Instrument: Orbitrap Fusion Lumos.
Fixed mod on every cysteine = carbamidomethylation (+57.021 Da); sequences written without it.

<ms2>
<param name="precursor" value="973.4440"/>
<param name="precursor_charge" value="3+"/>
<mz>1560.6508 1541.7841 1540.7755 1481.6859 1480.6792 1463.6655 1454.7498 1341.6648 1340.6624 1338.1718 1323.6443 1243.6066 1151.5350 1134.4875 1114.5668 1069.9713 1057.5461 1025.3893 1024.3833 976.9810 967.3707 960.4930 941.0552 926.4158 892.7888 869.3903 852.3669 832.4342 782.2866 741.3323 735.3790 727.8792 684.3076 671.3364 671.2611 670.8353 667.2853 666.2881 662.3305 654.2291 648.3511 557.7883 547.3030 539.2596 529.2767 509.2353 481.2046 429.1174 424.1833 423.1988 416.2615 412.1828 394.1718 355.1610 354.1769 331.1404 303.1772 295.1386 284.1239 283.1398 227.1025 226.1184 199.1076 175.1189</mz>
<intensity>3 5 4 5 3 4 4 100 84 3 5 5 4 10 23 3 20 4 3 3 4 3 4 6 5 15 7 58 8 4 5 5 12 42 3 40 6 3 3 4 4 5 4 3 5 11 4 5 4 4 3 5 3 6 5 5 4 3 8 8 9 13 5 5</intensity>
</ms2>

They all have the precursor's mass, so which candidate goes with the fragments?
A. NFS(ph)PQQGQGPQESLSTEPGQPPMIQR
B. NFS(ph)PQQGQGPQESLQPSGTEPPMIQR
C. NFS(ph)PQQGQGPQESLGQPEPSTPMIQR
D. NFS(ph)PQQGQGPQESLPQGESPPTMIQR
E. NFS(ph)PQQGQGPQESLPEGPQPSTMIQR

Option E, NFS(ph)PQQGQGPQESLPEGPQPSTMIQR. Matched b and y ions per candidate: 12 for A, 12 for B, 13 for C, 14 for D and 21 for E.

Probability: 99%
Matched peaks: 175.12 y1, 303.18 y2, 416.26 y3, 547.30 y4, 648.35 y5, 735.38 y6, 832.43 y7, 960.49 y8, 1057.55 y9, 529.28 y9++, 1114.57 y10, 557.79 y10++, 1243.61 y11, 1340.66 y12, 670.84 y12++, 1540.78 y14, 429.12 b3, 654.23 b5, 782.29 b6, 967.37 b8, 1024.38 b9, 1323.64 y12-NH3, 331.14 b3-H3PO4, 684.31 b6-H3PO4, 741.33 b7-H3PO4, 869.39 b8-H3PO4, 926.42 b9-H3PO4, 1480.68 b14-H3PO4, 1560.65 b14-H2O, 199.11 int(PE-CO), 226.12 int(PQ), 227.10 int(PE), 283.14 int(QGP), 284.12 int(PEG), 354.18 int(PQQ), 355.16 int(PQE), 412.18 int(GPQE), 509.24 int(PEGPQ), 539.26 int(PQQGQ), 671.34 y12++ iso1, 1341.66 y12 iso1, 1481.69 b14-H3PO4 iso1, 1541.78 y14 iso1